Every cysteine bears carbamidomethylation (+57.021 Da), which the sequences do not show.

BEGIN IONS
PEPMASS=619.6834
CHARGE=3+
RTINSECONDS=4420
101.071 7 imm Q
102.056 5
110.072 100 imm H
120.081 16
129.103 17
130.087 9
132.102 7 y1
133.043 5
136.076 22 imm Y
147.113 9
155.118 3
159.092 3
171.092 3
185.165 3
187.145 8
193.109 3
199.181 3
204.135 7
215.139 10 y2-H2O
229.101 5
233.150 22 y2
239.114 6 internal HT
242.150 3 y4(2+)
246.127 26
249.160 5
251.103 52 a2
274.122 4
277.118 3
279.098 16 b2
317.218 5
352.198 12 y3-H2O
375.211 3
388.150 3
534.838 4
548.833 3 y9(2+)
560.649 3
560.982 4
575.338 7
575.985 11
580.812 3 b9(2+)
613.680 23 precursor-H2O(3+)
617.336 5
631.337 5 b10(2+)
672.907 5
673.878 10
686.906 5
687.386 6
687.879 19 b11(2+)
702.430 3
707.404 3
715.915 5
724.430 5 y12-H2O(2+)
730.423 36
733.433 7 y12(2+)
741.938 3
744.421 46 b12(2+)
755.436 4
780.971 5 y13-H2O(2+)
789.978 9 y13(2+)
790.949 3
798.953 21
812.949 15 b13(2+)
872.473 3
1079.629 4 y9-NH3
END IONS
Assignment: DYIQQLRSRTIIHTL (firm)
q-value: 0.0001
Neutral mass: 1856.028 Da

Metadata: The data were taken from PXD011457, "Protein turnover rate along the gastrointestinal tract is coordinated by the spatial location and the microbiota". Taxonomy: Mus musculus. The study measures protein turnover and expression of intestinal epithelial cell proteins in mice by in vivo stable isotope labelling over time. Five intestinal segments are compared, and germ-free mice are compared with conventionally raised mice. Recorded for this sample: fraction: SAX fraction pH 3. Protease used: trypsin. Which fragmentation method? HCD.